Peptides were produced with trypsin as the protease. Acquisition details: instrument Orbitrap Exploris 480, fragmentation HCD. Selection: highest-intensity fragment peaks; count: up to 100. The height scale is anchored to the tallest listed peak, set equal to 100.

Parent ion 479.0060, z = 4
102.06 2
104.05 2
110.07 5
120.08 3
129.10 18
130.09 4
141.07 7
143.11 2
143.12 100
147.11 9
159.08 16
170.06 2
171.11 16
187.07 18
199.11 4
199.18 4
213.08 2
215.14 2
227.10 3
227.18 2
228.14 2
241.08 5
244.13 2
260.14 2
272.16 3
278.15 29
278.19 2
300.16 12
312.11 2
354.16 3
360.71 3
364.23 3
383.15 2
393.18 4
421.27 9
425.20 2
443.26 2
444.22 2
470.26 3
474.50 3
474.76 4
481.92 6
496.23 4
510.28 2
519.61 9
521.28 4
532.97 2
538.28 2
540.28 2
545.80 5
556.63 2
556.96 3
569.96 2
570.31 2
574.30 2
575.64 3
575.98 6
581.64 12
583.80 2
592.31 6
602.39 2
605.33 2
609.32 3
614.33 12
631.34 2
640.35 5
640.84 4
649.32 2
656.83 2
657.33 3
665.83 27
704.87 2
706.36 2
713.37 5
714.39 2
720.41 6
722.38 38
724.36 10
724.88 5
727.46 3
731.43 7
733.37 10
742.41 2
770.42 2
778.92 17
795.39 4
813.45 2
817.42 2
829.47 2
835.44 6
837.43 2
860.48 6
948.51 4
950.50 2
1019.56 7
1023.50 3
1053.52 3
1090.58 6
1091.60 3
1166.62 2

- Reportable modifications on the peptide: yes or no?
  No, there is none to report.

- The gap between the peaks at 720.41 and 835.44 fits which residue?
  The distance between the peaks is 115.03, which fits the residue mass of aspartate (D), 115.03.

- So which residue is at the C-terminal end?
  Lysine, written K.

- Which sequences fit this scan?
  GIGEILCHAAIDKAKDMK - 99%

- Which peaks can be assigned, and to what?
  147.11 [y1], 278.15 [y2], 393.18 [y3], 521.28 [y4], 592.31 [y5], 720.41 [y6], 360.71 [y6(2+)], 835.44 [y7], 948.51 [y8], 474.76 [y8(2+)], 1019.56 [y9], 510.28 [y9(2+)], 1090.58 [y10], 545.80 [y10(2+)], 614.33 [y11(2+)], 665.83 [y12(2+)], 444.22 [y12(3+)], 722.38 [y13(2+)], 481.92 [y13(3+)], 778.92 [y14(2+)], 519.61 [y14(3+)], 581.64 [y16(3+)], 171.11 [b2], 228.14 [b3], 470.26 [b5], 129.10 [y1-18], 130.09 [y1-17], 260.14 [y2-18], 574.30 [y5-18], 817.42 [y7-18], 605.33 [y11-18(2+)], 656.83 [y12-18(2+)], 657.33 [y12-17(2+)], 713.37 [y13-18(2+)], 143.12 [a2], 474.50 [prec-18(4+)], 159.08 [GE-28 internal], 187.07 [GE internal], 199.18 [IL-28 internal], 213.08 [CH-28 internal], 227.18 [IL internal], 241.08 [CH internal], 244.13 [DK internal], 300.16 [IGE internal], 312.11 [CHA internal], 354.16 [LCH internal], 383.15 [CHAA internal], 425.20 [LCHA internal], 443.26 [DKAK internal], 102.06 [Imm-E], 104.05 [Imm-M], 110.07 [Imm-H]

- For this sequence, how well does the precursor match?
  Expected m/z 479.0050; deviation +2.0 ppm.

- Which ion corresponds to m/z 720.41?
  You are looking at y6 at m/z 720.41, which corresponds to the last 6 residues (KAKDMK), charge 1+.

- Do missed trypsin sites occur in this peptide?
  2, located after K13 and K15.